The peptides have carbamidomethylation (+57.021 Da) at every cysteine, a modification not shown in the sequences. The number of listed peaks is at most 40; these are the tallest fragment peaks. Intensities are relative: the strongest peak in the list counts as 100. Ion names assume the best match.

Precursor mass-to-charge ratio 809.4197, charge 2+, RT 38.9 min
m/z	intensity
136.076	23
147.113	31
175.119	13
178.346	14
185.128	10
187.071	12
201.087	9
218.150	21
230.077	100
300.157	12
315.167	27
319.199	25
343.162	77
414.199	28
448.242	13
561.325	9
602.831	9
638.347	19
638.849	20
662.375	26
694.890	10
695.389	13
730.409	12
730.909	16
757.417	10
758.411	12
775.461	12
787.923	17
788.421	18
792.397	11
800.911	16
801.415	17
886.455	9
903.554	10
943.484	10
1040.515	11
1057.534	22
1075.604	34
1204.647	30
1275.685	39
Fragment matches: y1 +K at 147.113 | y2 +A at 218.150 | y3 +T at 319.199 | y4 +E at 448.242 | y5 +L at 561.325 | y6 +T at 662.375 | y7 +I at 775.461 | y8 +K at 903.554 | y10 +GD at 1075.604 | y11 +E at 1204.647 | y11++ at 602.831 | y12 +A at 1275.685 | y12++ at 638.347 | y13++ +L at 694.890 | y14++ +A at 730.409 | b2 +[Carbamyl]-DA at 230.077 | b3 +L at 343.162 | b4 +A at 414.199 | a3 at 315.167 | parent-NH3++ at 800.911 | internal-AL at 185.128 | internal-EG at 187.071 | internal-AE at 201.087 | y12++ iso1 at 638.849 | y13++ iso1 at 695.389 | y14++ iso1 at 730.909 | parent-NH3++ iso1 at 801.415
Leading candidate: [Carbamyl]-DALAEGDKITLETAK (prob. 0.90)
Modifications: carbamylation on the N-terminus
Precursor mass error: -0.5 ppm
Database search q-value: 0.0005
Precursor neutral mass: 1616.825 Da
Stretches of unproven order: G6-D7

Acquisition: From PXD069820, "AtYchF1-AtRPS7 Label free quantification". Material from Arabidopsis thaliana was analysed. The sample: material: whole seedlings; time: 11 days old. Protease for the digest: trypsin. Acquired on Orbitrap Fusion Lumos with HCD.